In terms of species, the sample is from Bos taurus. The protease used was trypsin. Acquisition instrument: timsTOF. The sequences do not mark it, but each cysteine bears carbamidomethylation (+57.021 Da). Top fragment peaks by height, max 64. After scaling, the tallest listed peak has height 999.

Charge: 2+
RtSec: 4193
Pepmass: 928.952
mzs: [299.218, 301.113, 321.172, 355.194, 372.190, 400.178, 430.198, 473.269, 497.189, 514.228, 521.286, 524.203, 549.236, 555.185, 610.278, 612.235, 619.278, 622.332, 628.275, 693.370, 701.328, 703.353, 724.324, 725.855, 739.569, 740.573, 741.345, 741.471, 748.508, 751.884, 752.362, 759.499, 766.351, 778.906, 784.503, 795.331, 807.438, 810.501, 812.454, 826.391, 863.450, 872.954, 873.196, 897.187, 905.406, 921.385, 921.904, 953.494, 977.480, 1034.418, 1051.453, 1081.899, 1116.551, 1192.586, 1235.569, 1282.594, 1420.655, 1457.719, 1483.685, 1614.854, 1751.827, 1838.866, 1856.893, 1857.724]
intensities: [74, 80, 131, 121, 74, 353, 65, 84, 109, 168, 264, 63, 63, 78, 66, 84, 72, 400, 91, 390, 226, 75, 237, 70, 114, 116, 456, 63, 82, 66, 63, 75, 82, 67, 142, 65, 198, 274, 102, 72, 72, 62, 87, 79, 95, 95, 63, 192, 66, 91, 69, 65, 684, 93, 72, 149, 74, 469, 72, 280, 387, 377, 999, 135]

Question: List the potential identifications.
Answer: NADVNNIYM[Oxidation]LATTVSSK (secure, 99%)

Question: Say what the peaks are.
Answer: 301.113 b3 | 321.172 y3 | 400.178 b4 | 497.189 b5-NH3 | 514.228 b5 | 521.286 y5 | 622.332 y6 | 628.275 b6 | 693.370 y7 | 724.324 b7-NH3 | 741.345 b7 | 778.906 y14^2 | 953.494 y9 | 1034.418 b9-NH3 | 1051.453 b9 | 1116.551 y10 | 1235.569 b11 | 1420.655 b13-NH3 | 1457.719 y13 | 1856.893 parent

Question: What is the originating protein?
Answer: PGM2L1 protein (PGM2L1, A5PKH8), residues 376 to 392.

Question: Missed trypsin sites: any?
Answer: There are none.

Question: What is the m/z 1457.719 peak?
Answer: The peak at m/z 1457.719 comes from y13, that is, the last 13 residues (NNIYMLATTVSSK), charge 1+.